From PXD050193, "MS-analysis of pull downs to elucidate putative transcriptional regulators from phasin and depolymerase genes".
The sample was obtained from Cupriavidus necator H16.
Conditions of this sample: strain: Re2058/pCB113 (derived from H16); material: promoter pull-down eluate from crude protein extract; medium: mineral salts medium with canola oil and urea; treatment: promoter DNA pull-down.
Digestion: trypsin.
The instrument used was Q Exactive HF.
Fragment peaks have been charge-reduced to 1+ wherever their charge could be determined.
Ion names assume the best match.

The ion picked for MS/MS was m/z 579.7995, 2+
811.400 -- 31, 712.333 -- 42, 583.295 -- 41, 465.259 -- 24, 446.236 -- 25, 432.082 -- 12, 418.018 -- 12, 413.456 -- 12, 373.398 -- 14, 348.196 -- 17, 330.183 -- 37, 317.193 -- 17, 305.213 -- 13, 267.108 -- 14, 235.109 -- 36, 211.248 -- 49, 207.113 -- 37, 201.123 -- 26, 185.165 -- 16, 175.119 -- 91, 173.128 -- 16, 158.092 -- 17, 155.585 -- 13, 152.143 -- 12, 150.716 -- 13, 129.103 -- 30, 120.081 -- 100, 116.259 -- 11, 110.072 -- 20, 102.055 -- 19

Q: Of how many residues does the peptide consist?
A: 10 amino acid residues.

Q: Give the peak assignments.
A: 175.119: y1, 317.193: y3, 446.236: y4, 583.295: y5, 712.333: y6, 811.400: y7, 235.109: b2, 348.196: b3, 158.092: y1-NH3, 330.183: b3-H2O, 207.113: a2, 173.128: internal SL-CO, 201.123: internal SL, 267.108: internal EH, 102.055: E immonium, 110.072: H immonium, 120.081: F immonium

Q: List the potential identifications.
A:
1. FSLVEHEAAR [almost certain, 99%]

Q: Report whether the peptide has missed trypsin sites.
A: The peptide contains none.

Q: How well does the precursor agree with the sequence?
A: The calculated value is m/z 579.7987, and the resulting error is +1.3 ppm.

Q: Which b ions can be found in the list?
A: b2 and b3.

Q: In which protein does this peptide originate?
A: Transcriptional regulator, Fur-family (H16_A0196, Q0KF73), residues 101 to 110.